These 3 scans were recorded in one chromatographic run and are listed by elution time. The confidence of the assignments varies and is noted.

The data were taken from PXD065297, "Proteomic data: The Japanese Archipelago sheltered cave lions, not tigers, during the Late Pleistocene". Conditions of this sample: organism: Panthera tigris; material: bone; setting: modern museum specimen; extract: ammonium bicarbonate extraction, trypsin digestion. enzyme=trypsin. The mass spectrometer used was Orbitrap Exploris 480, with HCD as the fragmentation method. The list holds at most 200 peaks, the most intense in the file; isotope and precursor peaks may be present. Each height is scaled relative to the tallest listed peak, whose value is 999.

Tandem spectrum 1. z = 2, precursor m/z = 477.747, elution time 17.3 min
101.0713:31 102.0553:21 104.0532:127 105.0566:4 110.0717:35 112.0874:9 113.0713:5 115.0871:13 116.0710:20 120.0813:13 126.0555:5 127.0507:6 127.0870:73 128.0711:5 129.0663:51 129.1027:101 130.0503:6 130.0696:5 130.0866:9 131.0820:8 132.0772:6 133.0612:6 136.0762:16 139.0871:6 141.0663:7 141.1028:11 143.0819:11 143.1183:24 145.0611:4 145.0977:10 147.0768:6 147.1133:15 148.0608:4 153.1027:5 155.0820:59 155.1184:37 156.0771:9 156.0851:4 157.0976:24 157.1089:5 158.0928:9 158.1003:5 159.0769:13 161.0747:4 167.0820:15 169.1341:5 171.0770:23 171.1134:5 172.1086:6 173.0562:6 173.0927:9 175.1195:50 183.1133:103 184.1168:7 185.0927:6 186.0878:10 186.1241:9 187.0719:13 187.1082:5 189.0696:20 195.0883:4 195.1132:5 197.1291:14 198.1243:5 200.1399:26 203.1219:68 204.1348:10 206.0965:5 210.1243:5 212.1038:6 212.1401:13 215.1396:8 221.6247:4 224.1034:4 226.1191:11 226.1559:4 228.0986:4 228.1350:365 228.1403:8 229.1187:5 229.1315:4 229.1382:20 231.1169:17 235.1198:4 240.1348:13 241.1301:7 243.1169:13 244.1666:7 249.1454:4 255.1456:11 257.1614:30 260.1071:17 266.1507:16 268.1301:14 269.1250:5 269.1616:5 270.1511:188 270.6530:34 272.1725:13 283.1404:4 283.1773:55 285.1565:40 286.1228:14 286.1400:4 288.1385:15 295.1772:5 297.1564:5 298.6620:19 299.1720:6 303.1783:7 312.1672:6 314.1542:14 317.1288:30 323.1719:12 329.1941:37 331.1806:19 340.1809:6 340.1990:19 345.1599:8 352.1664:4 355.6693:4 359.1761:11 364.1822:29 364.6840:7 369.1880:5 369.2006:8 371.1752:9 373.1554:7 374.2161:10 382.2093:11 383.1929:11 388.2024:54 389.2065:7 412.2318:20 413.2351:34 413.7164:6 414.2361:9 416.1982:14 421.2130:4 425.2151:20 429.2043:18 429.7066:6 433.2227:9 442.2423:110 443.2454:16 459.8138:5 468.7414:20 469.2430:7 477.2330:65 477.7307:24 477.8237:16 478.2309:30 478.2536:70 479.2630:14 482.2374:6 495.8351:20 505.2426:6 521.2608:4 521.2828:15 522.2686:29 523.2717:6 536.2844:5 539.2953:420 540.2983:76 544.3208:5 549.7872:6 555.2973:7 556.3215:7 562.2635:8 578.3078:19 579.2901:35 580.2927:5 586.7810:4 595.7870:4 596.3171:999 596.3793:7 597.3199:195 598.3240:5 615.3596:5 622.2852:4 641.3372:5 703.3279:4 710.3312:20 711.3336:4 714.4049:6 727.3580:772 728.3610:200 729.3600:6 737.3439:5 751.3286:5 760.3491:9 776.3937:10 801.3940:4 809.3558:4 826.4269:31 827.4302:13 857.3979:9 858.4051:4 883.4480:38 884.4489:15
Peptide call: AGVMGPP(ox)GPR
How sure: 75%
Ions assigned:
ion	m/z
y6+	596.3171
y7+	727.3580
y5+	539.2953
b3+	228.1350
y7+ 13C	728.3610
y6+ 13C	597.3199
y5++	270.1511
Imm-M	104.0532
y4+	442.2423
int(GV-CO)	129.1027
y5+ 13C	540.2983
int(GP-CO)	127.0870
int(VM-CO)	203.1219
int(GP)	155.0820
a5+	388.2024
b2+	129.0663
y1+	175.1195
y9+	883.4480
y3+	329.1941
y6-NH3+	579.2901
y5++ 13C	270.6530
a2+	101.0713
y8+	826.4269
y7++	364.1822
y5-NH3+	522.2686
a3+	200.1399
int(GV)	157.0976
int(P(ox)G)	171.0770
int(MG)	189.0696
y4-NH3+	425.2151
p-H2O++	468.7414
y7-NH3+	710.3312
a4+	331.1806
y6++	298.6620
int(VM)	231.1169
y4+ 13C	443.2454
y9+ 13C	884.4489
int(GVM)	288.1385
int(GPP(ox))	268.1301
b5+	416.1982
int(MGP)	286.1228
y2+	272.1725
y8+ 13C	827.4302
y2-NH3+	255.1456
b4+	359.1761
int(P(ox)G-CO)	143.0819
y1-NH3+	158.0928
Imm-R-NH3	112.0874
int(GVMG)	345.1599
y7++ 13C	364.6840
p-H2O++ 13C	469.2430
a5+ 13C	389.2065
y8++	413.7164
y5-NH3+ 13C	523.2717
y3-NH3+	312.1672
y7+ 13C2	729.3600
int(GV) 13C	158.1003
y1-H2O+	157.1089
y6-NH3+ 13C	580.2927
b3-H2O+	210.1243
b2+ 13C	130.0696
y6+ 13C2	598.3240
y7-NH3+ 13C	711.3336
Imm-M 13C	105.0566
int(MG-CO)	161.0747
int(GP) 13C	156.0851
y7-NH3++	355.6693

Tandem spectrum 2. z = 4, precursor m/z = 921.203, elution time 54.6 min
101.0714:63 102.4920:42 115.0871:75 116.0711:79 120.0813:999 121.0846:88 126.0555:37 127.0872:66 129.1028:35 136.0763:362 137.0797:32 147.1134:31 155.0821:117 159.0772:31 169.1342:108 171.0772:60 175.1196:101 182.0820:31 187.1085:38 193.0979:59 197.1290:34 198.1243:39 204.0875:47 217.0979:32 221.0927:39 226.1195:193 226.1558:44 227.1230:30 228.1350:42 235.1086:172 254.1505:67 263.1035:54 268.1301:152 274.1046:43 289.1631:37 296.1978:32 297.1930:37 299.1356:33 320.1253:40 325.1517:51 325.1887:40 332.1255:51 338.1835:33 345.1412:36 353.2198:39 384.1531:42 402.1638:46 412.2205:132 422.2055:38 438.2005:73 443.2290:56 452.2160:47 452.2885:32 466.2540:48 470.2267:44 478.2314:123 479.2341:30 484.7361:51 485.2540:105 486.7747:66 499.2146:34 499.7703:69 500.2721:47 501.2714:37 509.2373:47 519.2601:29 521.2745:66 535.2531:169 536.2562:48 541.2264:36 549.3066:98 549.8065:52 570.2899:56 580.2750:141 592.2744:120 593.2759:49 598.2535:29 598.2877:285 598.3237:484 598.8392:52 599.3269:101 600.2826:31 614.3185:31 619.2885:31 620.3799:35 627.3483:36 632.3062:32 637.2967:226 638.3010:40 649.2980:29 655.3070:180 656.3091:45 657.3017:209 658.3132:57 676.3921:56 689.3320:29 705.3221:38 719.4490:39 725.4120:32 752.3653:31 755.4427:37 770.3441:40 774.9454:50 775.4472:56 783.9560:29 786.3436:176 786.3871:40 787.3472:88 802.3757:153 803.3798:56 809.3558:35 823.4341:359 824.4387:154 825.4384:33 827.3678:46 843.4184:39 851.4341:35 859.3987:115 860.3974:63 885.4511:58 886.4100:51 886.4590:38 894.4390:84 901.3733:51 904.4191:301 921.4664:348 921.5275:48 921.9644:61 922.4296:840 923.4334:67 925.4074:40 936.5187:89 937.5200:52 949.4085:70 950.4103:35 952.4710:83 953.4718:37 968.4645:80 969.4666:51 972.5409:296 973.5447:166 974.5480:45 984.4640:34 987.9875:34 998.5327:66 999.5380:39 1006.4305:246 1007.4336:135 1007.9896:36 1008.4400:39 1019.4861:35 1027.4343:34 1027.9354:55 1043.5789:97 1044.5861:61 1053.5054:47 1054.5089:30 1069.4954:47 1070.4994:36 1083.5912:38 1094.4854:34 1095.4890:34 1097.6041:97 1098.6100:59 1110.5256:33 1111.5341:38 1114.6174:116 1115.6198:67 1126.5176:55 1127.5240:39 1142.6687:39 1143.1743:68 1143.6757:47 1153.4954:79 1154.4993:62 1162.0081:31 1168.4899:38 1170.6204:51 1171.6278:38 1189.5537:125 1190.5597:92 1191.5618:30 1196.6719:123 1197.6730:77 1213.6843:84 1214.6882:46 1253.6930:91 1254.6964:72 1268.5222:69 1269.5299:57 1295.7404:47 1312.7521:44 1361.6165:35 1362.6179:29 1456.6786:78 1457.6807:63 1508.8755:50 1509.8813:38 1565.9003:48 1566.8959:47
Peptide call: TGDAGPVGPP(ox)GPP(ox)GPP(ox)GPPGPPSGGFDFSFLPQPPQEK
How sure: 30%
Other candidates: TGDAGPVGPP(ox)GPP(ox)GPPGPP(ox)GPPSGGFDFSFLPQPPQEK 5%
These differ only in where the modification sits.
Ions assigned, assuming the first:
ion	m/z
Imm-F	120.0813
y5+	598.3237
y7+	823.4341
b11-H2O+	904.4191
b7+	598.2877
b8-H2O+	637.2967
int(AGP)	226.1195
b8+	655.3070
int(PP(ox)GPP(ox)G)	535.2531
y7+ 13C	824.4387
int(GPP(ox))	268.1301
b7-H2O+	580.2750
y7++	412.2205
b14+	1189.5537
int(PP(ox)GPP(ox))	478.2314
y5+ 13C	599.3269
b14+ 13C	1190.5597
y8+	936.5187
Imm-F 13C	121.0846
b17+	1456.6786
int(P(ox)GPP(ox)G)	438.2005
int(GPV)	254.1505
int(PVGPP(ox)G)	521.2745
Imm-Q	101.0714
b17+ 13C	1457.6807
a7+	570.2899
y8+ 13C	937.5200
int(GPP(ox)G)	325.1517
y10+	1170.6204
int(PP(ox)GPP(ox)G) 13C	536.2562
int(PPQE)	452.2160
b5+	402.1638
b8+ 13C	656.3091
b3+	274.1046
b5-H2O+	384.1531
int(GFD)	320.1253
b8-H2O+ 13C	638.3010
int(AGPV)	325.1887
int(P(ox)GPPG)	422.2055
y9+	1083.5912
y10+ 13C	1171.6278
y19-NH3++	1007.9896
b4+	345.1412
b12+	1019.4861
y1-H2O+	129.1028
b6+	499.2146
y18++	987.9875
int(PSGG)	299.1356
y7+ 13C2	825.4384
y1+	147.1134
b2+	159.0772
b9+	752.3653
int(PP(ox)GPP(ox)) 13C	479.2341
int(AGP) 13C	227.1230
b14+ 13C2	1191.5618
int(PP(ox)GPPG)	519.2601

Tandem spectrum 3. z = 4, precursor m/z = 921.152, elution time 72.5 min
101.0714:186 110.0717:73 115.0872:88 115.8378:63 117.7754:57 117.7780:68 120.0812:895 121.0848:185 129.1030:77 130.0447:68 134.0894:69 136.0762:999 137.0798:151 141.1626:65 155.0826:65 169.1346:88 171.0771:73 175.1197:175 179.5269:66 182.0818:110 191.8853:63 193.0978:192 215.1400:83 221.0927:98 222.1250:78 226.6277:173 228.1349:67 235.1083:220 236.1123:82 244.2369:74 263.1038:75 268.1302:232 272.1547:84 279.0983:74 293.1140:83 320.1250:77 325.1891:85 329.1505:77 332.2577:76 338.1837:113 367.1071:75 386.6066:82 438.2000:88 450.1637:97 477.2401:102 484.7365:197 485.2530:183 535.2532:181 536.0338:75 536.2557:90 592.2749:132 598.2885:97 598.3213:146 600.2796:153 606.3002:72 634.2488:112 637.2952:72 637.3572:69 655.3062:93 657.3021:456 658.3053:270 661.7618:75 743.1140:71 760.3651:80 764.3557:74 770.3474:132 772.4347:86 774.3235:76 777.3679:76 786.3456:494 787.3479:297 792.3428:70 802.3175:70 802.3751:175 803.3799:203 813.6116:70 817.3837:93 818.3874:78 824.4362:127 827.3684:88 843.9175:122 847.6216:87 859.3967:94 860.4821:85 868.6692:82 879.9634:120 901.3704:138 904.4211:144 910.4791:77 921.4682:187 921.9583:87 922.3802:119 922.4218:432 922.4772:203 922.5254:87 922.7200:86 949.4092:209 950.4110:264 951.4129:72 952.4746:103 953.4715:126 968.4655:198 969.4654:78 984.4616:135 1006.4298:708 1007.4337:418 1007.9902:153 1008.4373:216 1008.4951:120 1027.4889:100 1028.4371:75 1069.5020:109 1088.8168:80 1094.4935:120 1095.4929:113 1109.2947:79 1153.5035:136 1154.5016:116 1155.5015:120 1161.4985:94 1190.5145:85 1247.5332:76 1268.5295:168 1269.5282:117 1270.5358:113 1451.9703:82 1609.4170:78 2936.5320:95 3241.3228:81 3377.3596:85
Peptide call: GSQGSQGPAGPP(ox)GP(ox)P(ox)GPPGP(ox)PGPSGGGYDFGYEGDFYR
How sure: 10%
Other candidates: GSQGSQGPAGP(ox)PGP(ox)P(ox)GPP(ox)GPPGPSGGGYDFGYEGDFYR 10%; GSQGSQGPAGP(ox)PGP(ox)P(ox)GPPGPP(ox)GPSGGGYDFGYEGDFYR 10%
These differ only in where the modification sits.
Ions assigned, assuming the first:
ion	m/z
Imm-Y	136.0762
Imm-F	120.0812
y8+	1006.4298
y6+	786.3456
y5+	657.3021
y8+ 13C	1007.4337
y6+ 13C	787.3479
y5+ 13C	658.3053
int(GPP(ox))	268.1302
y8+ 13C2	1008.4373
y7+	949.4092
Imm-Q	101.0714
Imm-F 13C	121.0848
y3+	485.2530
int(P(ox)P(ox)GPPG)	535.2532
y1+	175.1197
y10+	1268.5295
y4+	600.2796
Imm-Y 13C	137.0798
y9+	1153.5035
b9+	770.3474
b13+	1094.4935
y9+ 13C2	1155.5015
y10+ 13C	1269.5282
y9+ 13C	1154.5016
y2+	338.1837
b13+ 13C	1095.4929
y10+ 13C2	1270.5358
int(P(ox)P(ox)GPPG) 13C	536.2557
b10+	827.3684
b14-NH3+	1190.5145
int(DFG)	320.1250